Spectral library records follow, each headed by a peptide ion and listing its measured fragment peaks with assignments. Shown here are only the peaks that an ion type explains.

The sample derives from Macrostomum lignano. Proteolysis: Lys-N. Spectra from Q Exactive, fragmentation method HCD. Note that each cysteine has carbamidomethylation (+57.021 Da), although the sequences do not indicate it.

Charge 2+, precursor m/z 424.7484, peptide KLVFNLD
101.108(5.81) [a1]
116.035(19.09) [y1-18]
120.081(100.00) [immonium F]
134.045(66.90) [y1]
214.192(4.91) [a2]
224.176(11.13) [b2-18]
242.187(9.45) [b2]
313.260(6.45) [a3]
323.244(23.63) [b3-18]
324.228(6.45) [b3-17]
341.255(38.71) [b3]
361.188(14.45) [internal-VFN]
375.203(6.07) [internal-FNL]
470.314(4.63) [b4-18]
488.324(25.46) [b4]
585.340(54.56) [b5-17]
602.367(21.46) [b5]
Match confidence: 99%

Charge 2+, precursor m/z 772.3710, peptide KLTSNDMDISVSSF
104.053(8.26) [immonium M]
120.081(87.35) [immonium F]
147.077(24.93) [internal-SS-28]
157.061(7.87) [internal-SS-18]
159.113(21.79) [internal-SV-28]
166.087(100.00) [y1]
169.097(7.49) [internal-SV-18]
175.072(49.15) [internal-SS]
183.113(5.99) [internal-IS-18]
187.108(19.29) [internal-SV]
201.124(12.13) [internal-IS]
229.119(4.27) [internal-DI]
235.108(17.15) [y2-18]
242.187(5.82) [b2]
253.119(66.31) [y2]
256.130(23.07) [internal-SVS-18]
274.141(9.06) [internal-SVS]
322.140(13.27) [y3-18]
340.151(15.72) [y3]
343.234(7.11) [b3]
418.158(4.48) [internal-TSND]
453.207(6.77) [b8^2+]
544.260(4.89) [b10-18^2+]
553.264(7.08) [b10^2+]
659.339(12.67) [b6]
790.378(10.49) [b7]
905.405(46.34) [b8]
990.494(4.60) [a9]
1018.488(20.12) [b9]
1087.511(26.12) [b10-18]
1105.521(17.48) [b10]
Match confidence: 99%